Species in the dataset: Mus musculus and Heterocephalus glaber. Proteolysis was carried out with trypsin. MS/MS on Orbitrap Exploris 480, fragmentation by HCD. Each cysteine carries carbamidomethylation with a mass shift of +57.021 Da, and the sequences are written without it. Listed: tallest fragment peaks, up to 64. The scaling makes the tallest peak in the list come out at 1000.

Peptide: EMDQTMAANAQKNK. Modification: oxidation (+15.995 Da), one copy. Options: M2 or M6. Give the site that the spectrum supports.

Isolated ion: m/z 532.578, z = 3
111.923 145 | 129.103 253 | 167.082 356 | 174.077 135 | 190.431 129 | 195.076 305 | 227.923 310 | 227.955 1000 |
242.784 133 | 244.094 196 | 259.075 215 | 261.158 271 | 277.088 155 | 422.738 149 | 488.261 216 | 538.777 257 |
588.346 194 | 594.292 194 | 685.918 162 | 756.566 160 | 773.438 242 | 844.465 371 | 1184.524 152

The peptide is EM(+15.99)DQTMAANAQKNK, with the modification on M2. b2 at 277.088, y9²⁺ at 488.261 and y10²⁺ at 538.777: consistent with M2, not with M6.

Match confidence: 0.99
Peaks accounted for:
129.103,y1-H2O
259.075,b2-H2O
261.158,y2
277.088,b2
422.738,y8²⁺
488.261,y9²⁺
538.777,y10²⁺
588.346,y5
594.292,y11-NH3²⁺
773.438,y7
844.465,y8